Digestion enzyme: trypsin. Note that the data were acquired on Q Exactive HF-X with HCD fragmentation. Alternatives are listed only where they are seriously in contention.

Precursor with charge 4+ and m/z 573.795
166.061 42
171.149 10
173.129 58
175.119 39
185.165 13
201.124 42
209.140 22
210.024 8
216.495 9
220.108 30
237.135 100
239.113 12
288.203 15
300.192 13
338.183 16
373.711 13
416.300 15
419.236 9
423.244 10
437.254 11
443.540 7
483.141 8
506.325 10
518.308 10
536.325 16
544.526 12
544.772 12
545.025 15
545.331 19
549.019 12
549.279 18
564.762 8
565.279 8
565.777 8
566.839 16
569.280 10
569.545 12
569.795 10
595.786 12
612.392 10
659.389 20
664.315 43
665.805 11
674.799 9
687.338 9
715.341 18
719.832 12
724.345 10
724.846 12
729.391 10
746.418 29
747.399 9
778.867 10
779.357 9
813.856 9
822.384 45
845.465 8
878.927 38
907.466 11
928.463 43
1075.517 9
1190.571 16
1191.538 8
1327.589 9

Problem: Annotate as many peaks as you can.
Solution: 175.12 y1, 288.20 y2, 416.30 y3, 659.39 y5, 746.42 y6, 373.71 y6++, 423.24 y7++, 1190.57 y10, 595.79 y10++, 664.32 y11++, 778.87 y13++, 822.38 y14++, 878.93 y15++, 928.46 y16++, 237.14 b2, 338.18 b3, 437.25 b4, 536.33 b5, 724.35 b13++, 729.39 y6-NH3, 719.83 y12-NH3++, 419.24 b4-H2O, 518.31 b5-H2O, 715.34 b13-H2O++, 209.14 a2, 569.55 prec-NH3++++, 173.13 int(TV-CO), 201.12 int(TV), 239.11 int(HT), 300.19 int(TVV), 569.80 prec-NH3++++ 13C, 724.85 b13++ 13C

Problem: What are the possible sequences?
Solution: VHTVVISTQHDDDVSNEKIR
Probability correct: 99%